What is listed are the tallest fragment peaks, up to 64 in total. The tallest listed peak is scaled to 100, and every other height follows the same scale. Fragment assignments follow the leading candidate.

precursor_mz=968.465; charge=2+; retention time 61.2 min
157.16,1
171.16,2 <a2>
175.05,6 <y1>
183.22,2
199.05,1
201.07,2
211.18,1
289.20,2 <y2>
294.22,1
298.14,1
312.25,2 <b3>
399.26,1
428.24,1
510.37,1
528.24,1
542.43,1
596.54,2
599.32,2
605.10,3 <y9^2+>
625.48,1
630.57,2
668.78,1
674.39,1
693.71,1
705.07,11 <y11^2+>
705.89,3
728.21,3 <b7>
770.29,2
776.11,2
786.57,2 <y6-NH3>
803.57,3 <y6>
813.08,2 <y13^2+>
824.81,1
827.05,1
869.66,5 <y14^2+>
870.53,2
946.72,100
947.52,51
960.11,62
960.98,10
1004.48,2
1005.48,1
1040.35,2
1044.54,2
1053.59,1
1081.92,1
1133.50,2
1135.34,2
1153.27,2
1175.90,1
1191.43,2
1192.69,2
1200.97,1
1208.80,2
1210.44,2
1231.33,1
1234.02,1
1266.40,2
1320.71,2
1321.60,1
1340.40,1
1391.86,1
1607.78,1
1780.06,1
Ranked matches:
1) TPLSEAEFEEIMNRNR [firm, 99%]
Mods: none
Elemental formula: C81H130N24O29S
Bond coverage: 7 of 15
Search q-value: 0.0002
Protein match: Cleavage and polyadenylation specificity factor subunit 6 (Cpsf6, Q6NVF9)
Protein's organism: Mus musculus
Observed mass: 1934.915 Da

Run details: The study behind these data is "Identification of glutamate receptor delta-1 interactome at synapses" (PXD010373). Origin (species): Mus musculus. Protease used: trypsin. Fragmentation was carried out by HCD, with Orbitrap Fusion Lumos as the instrument. Expect fragment mass errors of up to 0.5 m/z.